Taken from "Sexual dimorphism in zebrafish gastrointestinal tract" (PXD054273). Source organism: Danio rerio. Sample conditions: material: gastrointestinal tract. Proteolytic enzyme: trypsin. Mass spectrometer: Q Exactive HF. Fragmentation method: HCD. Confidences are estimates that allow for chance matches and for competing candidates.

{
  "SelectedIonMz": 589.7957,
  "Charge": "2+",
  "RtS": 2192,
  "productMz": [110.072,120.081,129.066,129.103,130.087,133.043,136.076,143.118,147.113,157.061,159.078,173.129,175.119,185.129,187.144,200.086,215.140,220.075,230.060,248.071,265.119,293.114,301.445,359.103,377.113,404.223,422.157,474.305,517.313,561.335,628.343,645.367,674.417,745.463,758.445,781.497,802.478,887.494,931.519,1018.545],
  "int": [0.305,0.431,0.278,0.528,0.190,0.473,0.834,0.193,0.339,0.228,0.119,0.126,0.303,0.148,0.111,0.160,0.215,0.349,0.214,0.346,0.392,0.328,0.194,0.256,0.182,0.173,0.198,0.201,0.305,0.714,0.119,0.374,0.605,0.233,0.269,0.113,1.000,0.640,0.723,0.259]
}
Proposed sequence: C(+57.02)SEGALSSVIR
Confidence in the match: confident, 99%
Modified residues: carbamidomethylation on C1 | Formula: C47H83N15O18S | Theoretical neutral mass: 1177.5761 Da | Precursor mass error: +0.6 ppm | Share of listed intensity explained: 48% | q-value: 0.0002 | Protein: Triokinase/FMN cyclase (tkfc, Q08CB4) | Location: 365-375 | Taxon: Danio rerio | Residues whose order the peaks leave open: S8-I10
Peak identities: int GA = 129.066, a1 = 133.043, y1 = 175.119, int AL = 185.129, a2 = 220.075, b2-H2O = 230.060, b2 = 248.071, b3-H2O = 359.103, b3 = 377.113, y4 = 474.305, y5 = 561.335, y6 = 674.417, y7 = 745.463, y8 = 802.478, y9 = 931.519, y10 = 1018.545
Probable second peptide in the scan: YEELQITAGR, 2+, precursor 590.30. Ions: b2 = 293.114, y4 = 404.223, b3 = 422.157, y5 = 517.313, y6 = 645.367, y8 = 887.494